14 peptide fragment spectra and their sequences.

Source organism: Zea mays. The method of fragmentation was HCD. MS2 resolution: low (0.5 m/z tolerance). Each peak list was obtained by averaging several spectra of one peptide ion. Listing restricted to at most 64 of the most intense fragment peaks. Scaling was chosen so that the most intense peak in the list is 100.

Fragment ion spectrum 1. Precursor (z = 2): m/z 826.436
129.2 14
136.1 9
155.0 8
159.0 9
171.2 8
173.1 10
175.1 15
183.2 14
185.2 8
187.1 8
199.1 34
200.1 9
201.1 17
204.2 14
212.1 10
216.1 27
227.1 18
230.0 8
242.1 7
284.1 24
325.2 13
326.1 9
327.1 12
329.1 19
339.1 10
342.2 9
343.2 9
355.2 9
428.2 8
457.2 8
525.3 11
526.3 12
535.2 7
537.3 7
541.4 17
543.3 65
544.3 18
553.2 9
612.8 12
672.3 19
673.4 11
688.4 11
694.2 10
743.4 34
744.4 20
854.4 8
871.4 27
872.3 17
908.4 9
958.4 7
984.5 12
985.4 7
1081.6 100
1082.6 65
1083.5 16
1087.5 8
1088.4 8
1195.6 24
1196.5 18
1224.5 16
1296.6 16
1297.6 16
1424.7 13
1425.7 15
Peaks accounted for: {"187.1": "y_2-NH3", "199.1": "b_2-NH3", "204.2": "y_2", "216.1": "b_2", "329.1": "b_3", "535.2": "y_11-H2O 2+", "537.3": "a_5", "543.3": "y_6-NH3", "544.3": "y_6-NH3 13C", "612.8": "y_12 2+", "673.4": "y_7", "694.2": "b_6", "744.4": "y_8", "908.4": "b_8", "958.4": "y_10", "1087.5": "y_11", "1224.5": "y_12"}
Top hit: SQLVHEVDALGGEIGK 99%

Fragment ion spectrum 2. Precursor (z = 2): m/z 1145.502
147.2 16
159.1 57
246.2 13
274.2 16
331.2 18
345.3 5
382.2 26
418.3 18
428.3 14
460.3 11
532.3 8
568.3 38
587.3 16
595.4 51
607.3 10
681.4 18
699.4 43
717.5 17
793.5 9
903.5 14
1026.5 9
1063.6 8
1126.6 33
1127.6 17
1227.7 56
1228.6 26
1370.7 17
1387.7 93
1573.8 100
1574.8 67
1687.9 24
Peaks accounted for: {"147.2": "y_1", "246.2": "y_2 or a_3", "274.2": "b_3", "331.2": "b_4", "418.3": "b_5", "532.3": "b_9 2+", "587.3": "b_6-NH3", "595.4": "y_5", "699.4": "b_7-H2O", "717.5": "b_7", "903.5": "b_8", "1063.6": "b_9", "1126.6": "y_10", "1127.6": "y_10 13C", "1227.7": "y_11", "1228.6": "y_11 13C", "1370.7": "y_12-NH3", "1387.7": "y_12", "1573.8": "y_13", "1574.8": "y_13 13C"}
Top hit: SADGSWLWC[+57.0215]TTEDSVYDAVK 99%

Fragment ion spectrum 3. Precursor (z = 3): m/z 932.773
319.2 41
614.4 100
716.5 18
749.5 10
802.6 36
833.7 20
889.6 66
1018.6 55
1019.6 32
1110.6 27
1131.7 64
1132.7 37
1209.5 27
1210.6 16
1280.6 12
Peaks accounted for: {"319.2": "y_3", "614.4": "y_6", "802.6": "y_8", "833.7": "b_17 2+", "889.6": "y_9", "1018.6": "y_10", "1019.6": "y_10 13C", "1110.6": "b_11", "1131.7": "y_11", "1132.7": "y_11 13C", "1209.5": "b_12", "1210.6": "b_12 13C", "1280.6": "b_13"}
Top hit: TDSEGGFETDAVATANVLESSTPVVDGK 90%

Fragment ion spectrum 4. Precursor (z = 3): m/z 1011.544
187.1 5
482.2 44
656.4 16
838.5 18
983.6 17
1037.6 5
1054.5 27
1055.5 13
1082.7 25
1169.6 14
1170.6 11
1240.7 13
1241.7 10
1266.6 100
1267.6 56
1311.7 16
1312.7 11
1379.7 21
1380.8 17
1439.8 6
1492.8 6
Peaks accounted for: {"482.2": "y_4 or b_4", "656.4": "b_12 2+", "838.5": "y_8", "983.6": "b_8", "1037.6": "y_10-NH3", "1054.5": "y_10", "1055.5": "y_10 13C", "1082.7": "b_9", "1169.6": "y_11", "1170.6": "y_11 13C", "1240.7": "b_11", "1241.7": "b_11 13C", "1266.6": "y_12", "1267.6": "y_12 13C", "1311.7": "b_12", "1312.7": "b_12 13C", "1379.7": "y_13", "1380.8": "y_13 13C", "1439.8": "b_13", "1492.8": "y_14"}
Top hit: VERPLFQLVSAAQTILPDSEGAIDGHLR 90%

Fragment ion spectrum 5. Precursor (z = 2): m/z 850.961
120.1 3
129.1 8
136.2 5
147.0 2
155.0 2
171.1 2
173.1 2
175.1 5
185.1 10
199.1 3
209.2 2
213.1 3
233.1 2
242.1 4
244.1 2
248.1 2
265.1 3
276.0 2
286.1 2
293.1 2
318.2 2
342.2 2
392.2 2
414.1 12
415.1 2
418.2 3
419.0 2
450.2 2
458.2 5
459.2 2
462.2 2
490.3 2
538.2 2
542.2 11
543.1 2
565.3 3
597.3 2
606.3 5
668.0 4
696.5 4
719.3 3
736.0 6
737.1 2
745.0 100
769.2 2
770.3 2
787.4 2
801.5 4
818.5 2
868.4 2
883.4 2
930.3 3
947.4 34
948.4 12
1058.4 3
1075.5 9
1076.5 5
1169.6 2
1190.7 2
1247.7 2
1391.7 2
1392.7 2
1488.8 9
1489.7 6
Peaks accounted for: {"120.1": "imm. F", "175.1": "y_1", "185.1": "a_2", "213.1": "b_2", "293.1": "b_3-NH3", "450.2": "y_3", "606.3": "y_5", "668.0": "y_12 2+", "696.5": "y_13 2+", "719.3": "y_6", "745.0": "y_14 2+", "801.5": "y_15 2+", "947.4": "y_8", "948.4": "y_8 13C", "1075.5": "y_9", "1076.5": "y_9 13C", "1190.7": "y_10", "1247.7": "y_11", "1391.7": "y_13", "1392.7": "y_13 13C", "1488.8": "y_14", "1489.7": "y_14 13C"}
Top hit: VIPGSGDKPMIGVQFR 99%

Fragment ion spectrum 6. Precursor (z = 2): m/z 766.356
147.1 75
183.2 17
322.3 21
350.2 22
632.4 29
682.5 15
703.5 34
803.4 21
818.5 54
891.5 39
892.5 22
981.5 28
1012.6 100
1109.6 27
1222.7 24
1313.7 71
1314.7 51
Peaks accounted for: {"147.1": "y_1", "1012.6": "y_8", "1109.6": "b_9 or y_9-H2O", "1222.7": "b_10", "1313.7": "y_10", "1314.7": "y_10 13C"}
Top hit: SMWDFSFHALYK 90%

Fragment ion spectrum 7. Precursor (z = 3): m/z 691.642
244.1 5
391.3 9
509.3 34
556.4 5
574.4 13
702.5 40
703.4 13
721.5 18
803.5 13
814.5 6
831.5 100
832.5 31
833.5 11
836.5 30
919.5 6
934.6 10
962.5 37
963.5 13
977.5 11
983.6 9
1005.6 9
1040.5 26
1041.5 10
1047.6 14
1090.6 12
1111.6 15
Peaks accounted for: {"244.1": "y_2-H2O", "509.3": "y_4", "702.5": "b_6", "721.5": "y_6", "803.5": "a_7", "814.5": "b_7-NH3", "831.5": "b_7", "832.5": "b_7 13C", "836.5": "y_7", "934.6": "a_8", "962.5": "b_8", "963.5": "b_8 13C", "983.6": "y_8", "1005.6": "a_9", "1040.5": "y_9", "1041.5": "y_9 13C", "1090.6": "b_10", "1111.6": "y_10"}
Top hit: RMTAIEEMAGM[+15.9949]DVLC[+57.0215]SDK 99%

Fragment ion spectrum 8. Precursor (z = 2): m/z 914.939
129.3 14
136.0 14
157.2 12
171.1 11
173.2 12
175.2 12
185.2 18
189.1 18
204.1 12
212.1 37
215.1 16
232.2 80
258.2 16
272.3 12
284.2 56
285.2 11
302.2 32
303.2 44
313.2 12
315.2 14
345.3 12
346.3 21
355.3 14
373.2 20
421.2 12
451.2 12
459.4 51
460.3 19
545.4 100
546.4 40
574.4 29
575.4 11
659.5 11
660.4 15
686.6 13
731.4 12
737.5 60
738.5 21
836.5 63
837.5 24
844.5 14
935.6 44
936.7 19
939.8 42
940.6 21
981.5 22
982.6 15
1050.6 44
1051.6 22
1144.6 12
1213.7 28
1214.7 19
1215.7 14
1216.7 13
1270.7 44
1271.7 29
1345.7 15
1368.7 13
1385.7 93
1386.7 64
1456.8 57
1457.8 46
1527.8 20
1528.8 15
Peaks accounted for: {"157.2": "y_1-H2O", "171.1": "b_2-H2O", "175.2": "y_1", "189.1": "b_2", "215.1": "y_2-NH3", "232.2": "y_2", "284.2": "b_3-H2O", "302.2": "b_3", "345.3": "a_4", "346.3": "y_3", "355.3": "b_4-H2O", "373.2": "b_4", "459.4": "y_4", "460.3": "y_4 13C", "574.4": "y_5", "575.4": "y_5 13C", "737.5": "y_6", "738.5": "y_6 13C", "836.5": "y_7", "837.5": "y_7 13C", "935.6": "y_8", "936.7": "y_8 13C", "1050.6": "y_9", "1051.6": "y_9 13C", "1213.7": "y_10", "1214.7": "y_10 13C", "1270.7": "y_11", "1271.7": "y_11 13C", "1368.7": "y_12-NH3", "1385.7": "y_12", "1386.7": "y_12 13C", "1456.8": "y_13", "1457.8": "y_13 13C", "1527.8": "y_14", "1528.8": "y_14 13C"}
Top hit: TSLAAN[+0.9840]GYDVVYDINGR 99%

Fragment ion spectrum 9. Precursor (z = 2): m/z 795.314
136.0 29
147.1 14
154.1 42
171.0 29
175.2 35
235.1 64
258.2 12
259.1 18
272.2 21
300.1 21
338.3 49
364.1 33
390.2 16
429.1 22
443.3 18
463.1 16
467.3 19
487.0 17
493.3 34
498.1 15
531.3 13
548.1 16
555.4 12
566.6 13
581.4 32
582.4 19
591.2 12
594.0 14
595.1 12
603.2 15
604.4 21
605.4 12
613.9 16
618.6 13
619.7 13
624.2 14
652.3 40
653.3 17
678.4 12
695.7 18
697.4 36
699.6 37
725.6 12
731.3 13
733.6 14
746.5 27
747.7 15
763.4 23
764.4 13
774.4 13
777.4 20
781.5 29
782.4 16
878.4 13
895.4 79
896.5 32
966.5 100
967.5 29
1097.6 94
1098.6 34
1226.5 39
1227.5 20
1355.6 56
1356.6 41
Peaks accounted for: {"136.0": "imm. Y", "175.2": "y_1", "235.1": "b_2", "338.3": "y_2", "364.1": "b_3", "467.3": "y_3", "493.3": "b_4", "581.4": "y_4", "613.9": "y_10 2+", "624.2": "b_5", "652.3": "y_5", "653.3": "y_5 13C", "678.4": "y_11 2+", "763.4": "y_6-H2O", "764.4": "y_6-H2O 13C", "781.5": "y_6", "782.4": "y_6 13C", "878.4": "y_7-NH3", "895.4": "y_7", "896.5": "y_7 13C", "966.5": "y_8", "967.5": "y_8 13C", "1097.6": "y_9", "1098.6": "y_9 13C", "1226.5": "y_10", "1227.5": "y_10 13C", "1355.6": "y_11", "1356.6": "y_11 13C"}
Top hit: SM[+15.9949]EEMANEANEYR 99%

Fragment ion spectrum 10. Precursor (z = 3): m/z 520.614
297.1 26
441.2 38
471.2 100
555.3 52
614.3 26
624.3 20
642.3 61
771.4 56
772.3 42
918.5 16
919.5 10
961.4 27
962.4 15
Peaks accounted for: {"441.2": "b_4", "471.2": "y_5", "555.3": "b_5", "614.3": "a_6", "624.3": "b_6-H2O", "642.3": "b_6", "771.4": "y_8", "918.5": "y_9", "919.5": "y_9 13C", "961.4": "b_9", "962.4": "b_9 13C"}
Top hit: RGQVNSFGDKPGGLK 90%

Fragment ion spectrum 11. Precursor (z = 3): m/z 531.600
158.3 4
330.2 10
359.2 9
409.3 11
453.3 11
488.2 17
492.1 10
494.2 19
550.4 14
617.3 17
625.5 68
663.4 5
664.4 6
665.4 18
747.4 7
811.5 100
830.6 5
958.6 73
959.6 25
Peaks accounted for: {"488.2": "b_5", "492.1": "y_12-H2O 3+", "494.2": "y_4-H2O", "617.3": "b_6-H2O", "625.5": "y_5", "811.5": "y_6", "958.6": "y_7", "959.6": "y_7 13C"}
Top hit: TGTNNFFWIHLDK 90%

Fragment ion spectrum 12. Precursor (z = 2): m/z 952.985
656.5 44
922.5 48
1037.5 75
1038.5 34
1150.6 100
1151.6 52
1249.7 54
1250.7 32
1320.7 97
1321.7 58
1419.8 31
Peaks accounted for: {"656.5": "b_7", "922.5": "y_9", "1037.5": "y_10", "1038.5": "y_10 13C", "1150.6": "y_11", "1151.6": "y_11 13C", "1249.7": "y_12", "1250.7": "y_12 13C", "1320.7": "y_13", "1321.7": "y_13 13C", "1419.8": "y_14"}
Top hit: SGLDLVAVLDVSGSMQGEK 90%

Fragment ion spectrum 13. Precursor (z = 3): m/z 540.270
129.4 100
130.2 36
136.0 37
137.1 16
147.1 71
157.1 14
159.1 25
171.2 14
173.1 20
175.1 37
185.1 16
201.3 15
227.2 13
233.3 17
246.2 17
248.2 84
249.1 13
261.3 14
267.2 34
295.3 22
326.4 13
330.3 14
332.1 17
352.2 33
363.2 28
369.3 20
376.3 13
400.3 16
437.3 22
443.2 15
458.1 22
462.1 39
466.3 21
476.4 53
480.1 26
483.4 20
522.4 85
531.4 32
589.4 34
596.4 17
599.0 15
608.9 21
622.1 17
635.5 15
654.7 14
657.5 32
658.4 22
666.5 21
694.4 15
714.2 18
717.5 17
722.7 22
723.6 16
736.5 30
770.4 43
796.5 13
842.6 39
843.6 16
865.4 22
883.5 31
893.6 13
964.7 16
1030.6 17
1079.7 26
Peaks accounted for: {"147.1": "y_1 or a_2", "157.1": "b_2-H2O", "175.1": "b_2", "248.2": "y_2", "295.3": "y_5 2+", "363.2": "y_3", "476.4": "y_4", "522.4": "b_5-H2O", "589.4": "y_5", "608.9": "y_10 2+", "666.5": "y_11 2+", "736.5": "y_6", "770.4": "b_7", "883.5": "b_8", "964.7": "y_8", "1030.6": "b_9", "1079.7": "y_9"}
Top hit: SSLN[+0.9840]HDDIFILDTK 99%

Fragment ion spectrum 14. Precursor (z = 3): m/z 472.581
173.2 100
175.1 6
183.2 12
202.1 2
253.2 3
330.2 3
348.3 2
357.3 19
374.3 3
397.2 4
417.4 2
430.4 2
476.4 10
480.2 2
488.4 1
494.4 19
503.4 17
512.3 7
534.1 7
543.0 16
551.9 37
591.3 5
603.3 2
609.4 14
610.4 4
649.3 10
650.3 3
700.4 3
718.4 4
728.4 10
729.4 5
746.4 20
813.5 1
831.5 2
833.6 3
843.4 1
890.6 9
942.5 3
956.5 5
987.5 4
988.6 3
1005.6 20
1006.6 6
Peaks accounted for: {"173.2": "a_2", "183.2": "b_2-H2O", "357.3": "y_3", "476.4": "y_4-H2O", "494.4": "y_4", "503.4": "y_9 2+", "543.0": "y_10-H2O 2+", "551.9": "y_10 2+", "591.3": "y_5-H2O", "609.4": "y_5", "610.4": "y_5 13C", "728.4": "y_6-H2O", "746.4": "y_6", "833.6": "y_7", "890.6": "y_8", "987.5": "y_9-H2O", "988.6": "y_9-H2O 13C", "1005.6": "y_9", "1006.6": "y_9 13C"}
Top hit: SILPN[+0.9840]GSHDHPLK 99%